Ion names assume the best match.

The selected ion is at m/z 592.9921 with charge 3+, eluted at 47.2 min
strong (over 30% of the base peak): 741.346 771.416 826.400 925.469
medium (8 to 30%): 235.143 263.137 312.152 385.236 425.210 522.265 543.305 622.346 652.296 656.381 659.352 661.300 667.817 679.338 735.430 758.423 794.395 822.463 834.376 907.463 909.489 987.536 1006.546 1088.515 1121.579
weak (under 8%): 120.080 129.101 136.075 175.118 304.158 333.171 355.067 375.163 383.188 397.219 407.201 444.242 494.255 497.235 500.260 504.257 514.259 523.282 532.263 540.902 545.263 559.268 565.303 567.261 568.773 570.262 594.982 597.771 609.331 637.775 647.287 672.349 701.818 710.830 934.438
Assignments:
ion	m/z
y5	622.346
y6 +I	735.430
y7 +S	822.463
y8 +S	909.489
y9 +P	1006.546
y10 +D	1121.579
b5	543.305
b6 +I	656.381
b7 +D	771.416
y1-H2O	129.101
immonium F	120.080
Peptide call: VSDKLIDPSSITNIFK
ID confidence: 90%
Molecular formula: C80H133N19O26; Monoisotopic mass: 1775.9669 Da; Precursor mass error: -7.0 ppm; Matched intensity: 20%; Bond coverage: 7 of 15; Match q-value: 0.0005; Neutral mass: 1775.954 Da

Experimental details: Origin (species): Polytomella sp. SAG 198.80. Digestion protease: trypsin. MS instrument: Q Exactive HF.